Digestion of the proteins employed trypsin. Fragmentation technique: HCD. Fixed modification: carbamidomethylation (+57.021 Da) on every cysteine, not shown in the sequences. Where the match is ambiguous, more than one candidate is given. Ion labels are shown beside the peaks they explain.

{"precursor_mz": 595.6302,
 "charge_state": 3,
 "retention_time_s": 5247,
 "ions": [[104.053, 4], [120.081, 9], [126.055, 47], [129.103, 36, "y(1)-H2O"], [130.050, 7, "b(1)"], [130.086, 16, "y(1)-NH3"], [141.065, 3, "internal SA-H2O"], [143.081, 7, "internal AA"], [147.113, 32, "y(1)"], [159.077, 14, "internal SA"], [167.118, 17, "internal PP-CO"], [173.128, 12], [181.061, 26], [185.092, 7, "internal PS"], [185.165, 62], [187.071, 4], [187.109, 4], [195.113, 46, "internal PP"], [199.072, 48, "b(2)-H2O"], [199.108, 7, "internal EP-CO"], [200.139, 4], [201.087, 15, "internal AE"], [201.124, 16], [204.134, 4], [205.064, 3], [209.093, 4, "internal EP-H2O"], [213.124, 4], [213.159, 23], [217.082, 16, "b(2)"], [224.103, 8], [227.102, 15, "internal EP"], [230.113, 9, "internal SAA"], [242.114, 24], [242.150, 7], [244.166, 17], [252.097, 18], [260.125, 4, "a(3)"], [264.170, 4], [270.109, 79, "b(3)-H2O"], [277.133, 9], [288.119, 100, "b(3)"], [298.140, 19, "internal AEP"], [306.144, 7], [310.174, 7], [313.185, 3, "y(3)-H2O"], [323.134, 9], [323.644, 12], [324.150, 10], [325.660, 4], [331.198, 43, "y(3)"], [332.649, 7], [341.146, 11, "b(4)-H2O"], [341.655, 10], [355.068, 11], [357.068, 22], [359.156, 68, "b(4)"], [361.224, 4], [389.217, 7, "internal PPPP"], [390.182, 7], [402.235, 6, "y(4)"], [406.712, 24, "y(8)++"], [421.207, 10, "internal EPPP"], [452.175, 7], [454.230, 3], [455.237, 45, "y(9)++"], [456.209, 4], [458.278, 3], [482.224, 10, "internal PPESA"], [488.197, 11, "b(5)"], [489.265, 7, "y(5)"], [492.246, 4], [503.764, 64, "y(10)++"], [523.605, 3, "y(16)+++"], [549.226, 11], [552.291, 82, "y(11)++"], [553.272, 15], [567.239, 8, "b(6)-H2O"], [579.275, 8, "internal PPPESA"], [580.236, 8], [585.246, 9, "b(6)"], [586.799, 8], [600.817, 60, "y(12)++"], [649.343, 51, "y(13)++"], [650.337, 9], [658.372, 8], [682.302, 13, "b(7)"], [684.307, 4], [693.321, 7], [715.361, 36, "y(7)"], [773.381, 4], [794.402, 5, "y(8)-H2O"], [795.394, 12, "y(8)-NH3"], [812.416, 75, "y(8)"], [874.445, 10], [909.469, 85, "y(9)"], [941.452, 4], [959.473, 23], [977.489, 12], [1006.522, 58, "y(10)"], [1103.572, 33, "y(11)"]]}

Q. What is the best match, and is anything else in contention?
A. [Acetyl]-SSAAEPPPPPPPESAPSK
ID confidence: 0.99